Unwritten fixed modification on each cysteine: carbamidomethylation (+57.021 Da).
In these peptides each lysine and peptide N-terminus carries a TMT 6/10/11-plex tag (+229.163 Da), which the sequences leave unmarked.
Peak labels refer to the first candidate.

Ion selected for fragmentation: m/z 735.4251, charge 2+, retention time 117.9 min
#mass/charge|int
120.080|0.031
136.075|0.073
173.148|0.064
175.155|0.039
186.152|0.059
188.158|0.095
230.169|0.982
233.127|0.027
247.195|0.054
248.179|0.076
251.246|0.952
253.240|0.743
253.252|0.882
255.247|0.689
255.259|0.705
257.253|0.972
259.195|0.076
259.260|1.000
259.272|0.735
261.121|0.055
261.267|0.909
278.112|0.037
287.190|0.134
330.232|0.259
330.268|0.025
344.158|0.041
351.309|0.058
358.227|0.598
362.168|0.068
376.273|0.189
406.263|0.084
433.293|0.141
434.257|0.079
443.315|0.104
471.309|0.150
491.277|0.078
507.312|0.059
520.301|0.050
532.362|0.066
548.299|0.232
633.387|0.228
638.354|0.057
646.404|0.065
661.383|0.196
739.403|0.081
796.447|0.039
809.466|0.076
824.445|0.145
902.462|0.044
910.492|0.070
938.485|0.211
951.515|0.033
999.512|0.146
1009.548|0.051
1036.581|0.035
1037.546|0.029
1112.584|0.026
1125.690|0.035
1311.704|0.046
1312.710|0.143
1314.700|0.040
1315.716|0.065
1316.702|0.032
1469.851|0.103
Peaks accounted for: 376.273: y1; 433.293: y2; 532.362: y3; 646.404: y4; 809.466: y5; 287.190: b1; 434.257: b2; 491.277: b3; 548.299: b4; 661.383: b5; 824.445: b6; 938.485: b7; 1037.546: b8; 259.195: a1; 406.263: a2; 520.301: a4; 633.387: a5; 796.447: a6; 910.492: a7; 120.080: imm F; 136.075: imm Y; 230.169: intact tag
Sequences that fit:
  GFGGIYNVGK [0.90]
Mods: only the fixed ones
Chemical formula: C63[13C]8H110N14[15N]2O17
Theoretical neutral mass: 1468.8444 Da
Precursor error: -5.9 ppm
Share of listed intensity explained: 24%
Protein match: Probable aminopeptidase NPEPL1 (MGAL_10B055166, A0A8B6E1B2)
Position in protein: 248-257
Measured neutral mass: 1468.836 Da
Residues the ladder does not order: none
Apparently also in the isolation window: QIPYTMMK [z=2] - 471.309: b2; 507.312: y2; 638.354: y3; 739.403: y4; 902.462: y5; 999.512: y6

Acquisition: Species: Mytilus galloprovincialis. Enzyme: trypsin. MS used: LTQ Orbitrap Elite.